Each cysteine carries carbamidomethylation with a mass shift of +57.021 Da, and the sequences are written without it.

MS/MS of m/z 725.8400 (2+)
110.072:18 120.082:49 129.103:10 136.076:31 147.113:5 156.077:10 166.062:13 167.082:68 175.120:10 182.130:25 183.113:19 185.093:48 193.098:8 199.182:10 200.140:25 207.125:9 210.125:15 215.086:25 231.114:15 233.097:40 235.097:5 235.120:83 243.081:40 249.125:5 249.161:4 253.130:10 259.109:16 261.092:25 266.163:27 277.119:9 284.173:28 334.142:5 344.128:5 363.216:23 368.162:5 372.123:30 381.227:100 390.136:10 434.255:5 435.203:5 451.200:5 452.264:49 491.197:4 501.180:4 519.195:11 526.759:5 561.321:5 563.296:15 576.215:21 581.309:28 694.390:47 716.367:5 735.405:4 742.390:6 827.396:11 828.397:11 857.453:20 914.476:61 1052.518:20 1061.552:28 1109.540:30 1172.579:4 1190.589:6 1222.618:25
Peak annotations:
  110.072 immonium H
  120.082 immonium F
  129.103 y1-18
  136.076 immonium Y
  147.113 y1
  207.125 int(PH-28)
  233.097 a2
  235.120 int(PH)
  243.081 b2-18
  249.125 int(EF-28)
  259.109 int(EF-18)
  261.092 b2
  266.163 y2-18
  277.119 int(EF)
  284.173 y2
  334.142 int(EFG)
  363.216 y3-18
  368.162 int(FGY)
  372.123 b3-18
  381.227 y3
  390.136 b3
  434.255 y4-18
  435.203 int(EAPH)
  452.264 y4
  519.195 b4-18
  563.296 y5-18
  576.215 b5-18
  581.309 y5
  694.390 y6
  857.453 y7
  914.476 y8
  1061.552 y9
  1172.579 y10-18
  1190.589 y10
Sequence: EMEFGYIEAPHK
Match confidence: confident, 99%
Modifications: none
Chemical formula: C66H95N15O20S
Mass error: +3.9 ppm
Matched intensity: 66%
Protein: Protein-arginine deiminase type-1 (PADI1, Q9ULC6)
Position in protein: 353-364
Taxon: Homo sapiens
Neutral mass: 1449.665 Da
Residues the ladder does not order: E1-M2

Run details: Species sampled: Homo sapiens. The fragments were produced by HCD.